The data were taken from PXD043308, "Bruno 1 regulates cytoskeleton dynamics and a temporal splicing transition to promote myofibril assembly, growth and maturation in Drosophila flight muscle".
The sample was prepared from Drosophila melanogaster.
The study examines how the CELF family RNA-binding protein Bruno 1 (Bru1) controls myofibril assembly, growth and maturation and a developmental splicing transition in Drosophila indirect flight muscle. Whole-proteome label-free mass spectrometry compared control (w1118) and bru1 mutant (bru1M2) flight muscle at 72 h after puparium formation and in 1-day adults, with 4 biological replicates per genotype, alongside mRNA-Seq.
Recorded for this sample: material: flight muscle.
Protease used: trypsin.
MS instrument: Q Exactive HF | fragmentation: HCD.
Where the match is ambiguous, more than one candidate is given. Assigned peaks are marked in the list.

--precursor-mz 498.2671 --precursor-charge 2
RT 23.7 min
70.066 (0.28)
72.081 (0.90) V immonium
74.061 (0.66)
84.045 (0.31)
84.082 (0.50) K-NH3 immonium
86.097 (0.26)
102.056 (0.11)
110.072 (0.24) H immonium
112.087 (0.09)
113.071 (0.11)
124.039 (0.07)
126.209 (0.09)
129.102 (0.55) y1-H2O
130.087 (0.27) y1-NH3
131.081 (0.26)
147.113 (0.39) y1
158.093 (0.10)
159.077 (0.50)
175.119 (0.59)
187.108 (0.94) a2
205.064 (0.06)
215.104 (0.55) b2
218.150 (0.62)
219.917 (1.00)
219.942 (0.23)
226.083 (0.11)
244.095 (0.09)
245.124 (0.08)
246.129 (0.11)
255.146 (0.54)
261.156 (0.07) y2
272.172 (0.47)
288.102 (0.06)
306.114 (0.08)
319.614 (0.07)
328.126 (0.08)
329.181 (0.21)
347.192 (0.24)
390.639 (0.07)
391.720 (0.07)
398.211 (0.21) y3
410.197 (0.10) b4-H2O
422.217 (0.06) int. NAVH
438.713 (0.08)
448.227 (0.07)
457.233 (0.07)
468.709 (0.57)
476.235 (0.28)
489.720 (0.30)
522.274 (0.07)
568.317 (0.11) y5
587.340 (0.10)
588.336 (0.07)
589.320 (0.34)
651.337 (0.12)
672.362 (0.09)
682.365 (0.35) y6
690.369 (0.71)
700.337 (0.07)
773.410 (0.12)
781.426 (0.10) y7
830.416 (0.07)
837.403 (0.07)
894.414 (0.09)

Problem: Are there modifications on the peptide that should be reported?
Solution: Modifications to report: none.

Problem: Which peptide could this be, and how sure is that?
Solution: DVVNAVHNK, probability 99%
Apparently also in the isolation window: TGM(+15.99)TLEEAK, charge 2, m/z 498.24; its peaks: b2 at 159.077 | y2 at 218.150 | b3 at 306.114 | y3 at 347.192 | y4 at 476.235 | y5 at 589.320 | y6 at 690.369 | y7 at 837.403